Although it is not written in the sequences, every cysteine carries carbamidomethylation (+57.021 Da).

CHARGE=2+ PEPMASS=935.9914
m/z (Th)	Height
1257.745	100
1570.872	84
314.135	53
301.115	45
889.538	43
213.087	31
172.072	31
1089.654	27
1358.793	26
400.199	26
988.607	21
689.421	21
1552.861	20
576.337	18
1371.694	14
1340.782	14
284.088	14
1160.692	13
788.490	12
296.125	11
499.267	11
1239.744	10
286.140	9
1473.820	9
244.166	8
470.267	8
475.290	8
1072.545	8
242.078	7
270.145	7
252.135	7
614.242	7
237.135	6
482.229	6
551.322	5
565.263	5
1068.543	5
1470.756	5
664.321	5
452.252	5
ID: NGEPDTPATVTVITSAGIK [almost certain, 99%]
Modifications: none | Formula: C80H135N21O30 | Calculated monoisotopic mass: 1869.9684 Da | Precursor error: -0.1 ppm | Explained intensity: 83% | Organism: Streptomyces rimosus
Fragment matches:
172.072,b2
213.087,int(PD)
252.135,int(TPA-H2O)
270.145,int(TPA)
284.088,b3-NH3
296.125,int(PDT-H2O)
301.115,b3
314.135,int(PDT)
475.290,y5
482.229,int(PDTPA)
576.337,y6
614.242,b6
689.421,y7
788.490,y8
889.538,y9
988.607,y10
1089.654,y11
1160.692,y12
1239.744,y13-H2O
1257.745,y13
1340.782,y14-H2O
1358.793,y14
1473.820,y15
1552.861,y16-H2O
1570.872,y16

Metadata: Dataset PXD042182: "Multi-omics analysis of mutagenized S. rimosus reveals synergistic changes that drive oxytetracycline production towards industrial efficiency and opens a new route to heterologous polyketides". Species: Streptomyces rimosus subsp. rimosus. Cleaved with trypsin. Mass spectrometer used: Q Exactive HF. Fragment m/z values are singly charged equivalents where a charge could be assigned, and as recorded otherwise.